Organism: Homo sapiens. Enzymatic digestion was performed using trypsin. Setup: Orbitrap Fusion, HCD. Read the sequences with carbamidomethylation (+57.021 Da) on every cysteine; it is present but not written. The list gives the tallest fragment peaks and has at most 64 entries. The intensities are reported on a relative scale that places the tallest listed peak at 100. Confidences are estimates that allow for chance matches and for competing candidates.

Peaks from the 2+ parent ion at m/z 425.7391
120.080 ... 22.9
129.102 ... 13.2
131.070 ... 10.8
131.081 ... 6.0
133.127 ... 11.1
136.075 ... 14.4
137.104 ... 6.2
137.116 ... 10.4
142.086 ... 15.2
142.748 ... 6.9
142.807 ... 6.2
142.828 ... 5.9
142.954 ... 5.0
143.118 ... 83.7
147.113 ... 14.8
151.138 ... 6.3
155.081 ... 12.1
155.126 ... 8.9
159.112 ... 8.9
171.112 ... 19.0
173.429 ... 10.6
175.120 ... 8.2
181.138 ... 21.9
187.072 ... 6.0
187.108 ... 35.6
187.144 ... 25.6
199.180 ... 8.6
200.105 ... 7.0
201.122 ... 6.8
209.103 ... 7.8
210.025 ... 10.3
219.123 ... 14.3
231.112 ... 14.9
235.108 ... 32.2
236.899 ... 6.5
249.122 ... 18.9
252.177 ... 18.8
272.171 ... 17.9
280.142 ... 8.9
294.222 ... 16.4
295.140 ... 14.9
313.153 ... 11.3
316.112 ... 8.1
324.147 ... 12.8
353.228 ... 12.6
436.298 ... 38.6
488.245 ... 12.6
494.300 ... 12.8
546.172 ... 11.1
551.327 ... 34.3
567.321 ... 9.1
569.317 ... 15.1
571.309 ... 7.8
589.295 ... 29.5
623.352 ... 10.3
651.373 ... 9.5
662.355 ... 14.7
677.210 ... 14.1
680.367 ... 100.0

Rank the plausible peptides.
AVEDAIAR(+6)
ID confidence: 0.99
Close rivals: nothing close

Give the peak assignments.
  181.138 y_1+
  252.177 y_2+
  436.298 y_4+
  551.327 y_5+
  680.367 y_6+
  171.112 b_2+
  662.355 y_6-H2O+
  143.118 a_2+
  316.112 internal EDA